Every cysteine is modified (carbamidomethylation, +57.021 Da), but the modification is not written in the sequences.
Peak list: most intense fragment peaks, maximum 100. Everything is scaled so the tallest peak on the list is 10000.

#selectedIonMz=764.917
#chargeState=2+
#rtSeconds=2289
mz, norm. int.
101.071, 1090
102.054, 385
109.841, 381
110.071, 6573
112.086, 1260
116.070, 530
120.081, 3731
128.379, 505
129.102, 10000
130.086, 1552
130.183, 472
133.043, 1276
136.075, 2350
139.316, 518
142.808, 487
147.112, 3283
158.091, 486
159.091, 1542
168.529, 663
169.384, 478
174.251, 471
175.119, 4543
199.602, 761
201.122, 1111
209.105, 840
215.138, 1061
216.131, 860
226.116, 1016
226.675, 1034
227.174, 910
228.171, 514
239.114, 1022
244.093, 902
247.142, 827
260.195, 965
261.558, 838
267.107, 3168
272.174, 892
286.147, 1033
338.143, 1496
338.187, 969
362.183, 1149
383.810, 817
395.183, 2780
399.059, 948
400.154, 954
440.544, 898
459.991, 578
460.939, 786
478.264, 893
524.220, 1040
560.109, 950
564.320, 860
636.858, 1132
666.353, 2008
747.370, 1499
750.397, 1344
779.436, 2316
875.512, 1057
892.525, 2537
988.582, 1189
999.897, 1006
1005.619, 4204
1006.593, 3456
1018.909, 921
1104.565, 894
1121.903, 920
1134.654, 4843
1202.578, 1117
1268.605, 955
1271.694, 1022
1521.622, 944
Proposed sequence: WAHELLLSFREK
ID confidence: 99%
Modifications: none
Chemical formula: C72H109N19O18
Theoretical neutral mass: 1527.8198 Da
Matched intensity: 50%
Fragment assignments:
102.054 E immonium
110.071 H immonium
112.086 R-NH3 immonium
120.081 F immonium
129.102 y1-H2O
130.086 y1-NH3
147.112 y1
159.091 W immonium
338.143 internal AHE
395.183 b3
524.220 b4
666.353 y5
750.397 b6
779.436 y6
875.512 y7-NH3
892.525 y7
988.582 y8-NH3
1005.619 y8
1134.654 y9
1271.694 y10

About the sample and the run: Sample conditions: run type: standard. Fragmentation mode: HCD. Origin: chemical peptide synthesis.